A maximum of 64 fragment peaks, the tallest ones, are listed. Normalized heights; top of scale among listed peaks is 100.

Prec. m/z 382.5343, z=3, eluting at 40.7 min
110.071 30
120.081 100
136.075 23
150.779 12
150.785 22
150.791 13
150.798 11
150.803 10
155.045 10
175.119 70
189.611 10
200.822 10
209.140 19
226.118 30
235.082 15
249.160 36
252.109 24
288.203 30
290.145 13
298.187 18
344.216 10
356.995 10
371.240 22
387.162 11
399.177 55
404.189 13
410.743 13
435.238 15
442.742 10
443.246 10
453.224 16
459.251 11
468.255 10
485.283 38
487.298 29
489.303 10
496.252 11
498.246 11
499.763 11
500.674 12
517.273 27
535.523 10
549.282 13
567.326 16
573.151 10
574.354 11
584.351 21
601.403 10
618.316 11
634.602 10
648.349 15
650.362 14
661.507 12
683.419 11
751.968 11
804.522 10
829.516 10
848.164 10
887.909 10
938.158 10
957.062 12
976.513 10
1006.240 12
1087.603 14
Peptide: FNHVVNM[+15.9949]IR [near certain]
Modified residues: oxidation on M7; Matched intensity: 42%; Cleavages seen: 8 of 8; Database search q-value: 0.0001; Precursor neutral mass: 1144.581 Da
Peak assignments:
mz,ion
110.071,imm(H)
120.081,imm(F)
175.119,y1
288.203,y2
371.240,y3-CH4SO
399.177,b3
410.743,y7-CH4SO(2+)
435.238,y3
442.742,y7(2+)
443.246,y7(2+) 13C
485.283,y4-CH4SO
498.246,b4
499.763,y8(2+)
549.282,y4
584.351,y5-CH4SO
648.349,y5
683.419,y6-CH4SO

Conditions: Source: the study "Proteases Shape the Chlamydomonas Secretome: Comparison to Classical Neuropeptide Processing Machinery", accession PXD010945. The biological source of the sample is Chlamydomonas reinhardtii. Sample details: material: soluble secretome of mating gametes; extract: SDS-PAGE gel slice, tryptic digest. Peptides were produced with trypsin as the protease. Analysis was carried out on Orbitrap Fusion.